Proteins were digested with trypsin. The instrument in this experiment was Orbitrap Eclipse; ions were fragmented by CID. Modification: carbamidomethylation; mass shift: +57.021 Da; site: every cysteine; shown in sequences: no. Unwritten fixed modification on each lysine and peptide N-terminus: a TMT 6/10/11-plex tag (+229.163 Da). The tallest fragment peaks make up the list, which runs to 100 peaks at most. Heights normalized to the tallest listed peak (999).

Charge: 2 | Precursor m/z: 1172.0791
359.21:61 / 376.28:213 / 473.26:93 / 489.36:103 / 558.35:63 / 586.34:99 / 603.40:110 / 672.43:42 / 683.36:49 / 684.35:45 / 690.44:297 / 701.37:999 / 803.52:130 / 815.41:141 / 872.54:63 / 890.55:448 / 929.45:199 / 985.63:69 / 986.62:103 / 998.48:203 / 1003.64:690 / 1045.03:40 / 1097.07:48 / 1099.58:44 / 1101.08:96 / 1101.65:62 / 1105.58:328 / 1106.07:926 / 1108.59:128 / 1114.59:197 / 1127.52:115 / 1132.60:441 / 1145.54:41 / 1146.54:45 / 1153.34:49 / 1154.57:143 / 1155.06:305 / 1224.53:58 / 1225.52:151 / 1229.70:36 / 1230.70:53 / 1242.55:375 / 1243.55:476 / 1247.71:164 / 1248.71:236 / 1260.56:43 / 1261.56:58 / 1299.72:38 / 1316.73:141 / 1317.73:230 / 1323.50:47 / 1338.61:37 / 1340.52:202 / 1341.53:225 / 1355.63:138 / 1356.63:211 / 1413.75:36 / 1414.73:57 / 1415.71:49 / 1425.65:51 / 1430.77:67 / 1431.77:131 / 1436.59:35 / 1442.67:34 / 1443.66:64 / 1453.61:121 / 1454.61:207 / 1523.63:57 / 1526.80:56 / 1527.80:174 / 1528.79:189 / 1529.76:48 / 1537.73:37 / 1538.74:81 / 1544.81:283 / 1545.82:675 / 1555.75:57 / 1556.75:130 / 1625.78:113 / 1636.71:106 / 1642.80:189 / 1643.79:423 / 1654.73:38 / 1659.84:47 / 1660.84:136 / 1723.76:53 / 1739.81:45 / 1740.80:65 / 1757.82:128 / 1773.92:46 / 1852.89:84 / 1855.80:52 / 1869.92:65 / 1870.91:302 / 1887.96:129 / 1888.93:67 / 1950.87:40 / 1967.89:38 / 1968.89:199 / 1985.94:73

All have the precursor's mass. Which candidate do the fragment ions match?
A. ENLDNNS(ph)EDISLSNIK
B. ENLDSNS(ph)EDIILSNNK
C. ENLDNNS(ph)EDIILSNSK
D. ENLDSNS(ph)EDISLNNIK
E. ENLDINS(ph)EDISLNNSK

ENLDNNS(ph)EDISLSNIK (A).

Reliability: very high, 99%
What each peak is: 359.21 b1 | 376.28 y1 | 473.26 b2 | 489.36 y2 | 558.35 a3 | 586.34 b3 | 603.40 y3 | 672.43 y4-H2O | 683.36 b4-H2O | 684.35 b4-NH3 | 690.44 y4 | 701.37 b4 | 803.52 y5 | 815.41 b5 | 872.54 y6-H2O | 890.55 y6 | 929.45 b6 | 985.63 y7-H2O | 998.48 b7-H3PO4 | 1003.64 y7 | 1101.65 y8-NH3 | 1127.52 b8-H3PO4 | 1229.70 y9-H2O | 1230.70 y9-H2O isotope | 1242.55 b9-H3PO4 | 1243.55 b9-H3PO4 isotope | 1247.71 y9 | 1248.71 y9 isotope | 1316.73 y10-H3PO4 | 1323.50 b9-NH3 | 1340.52 b9 | 1341.53 b9 isotope | 1355.63 b10-H3PO4 | 1356.63 b10-H3PO4 isotope | 1430.77 y11-H3PO4 | 1436.59 b10-NH3 | 1442.67 b11-H3PO4 | 1453.61 b10 | 1454.61 b10 isotope | 1544.81 y12-H3PO4 | 1555.75 b12-H3PO4 | 1625.78 y12-NH3 | 1642.80 y12 | 1659.84 y13-H3PO4 | 1739.81 y13-H2O | 1740.80 y13-NH3 | 1757.82 y13 | 1852.89 y14-H2O | 1869.92 b15-H3PO4 | 1870.91 y14 | 1950.87 b15-NH3 | 1967.89 b15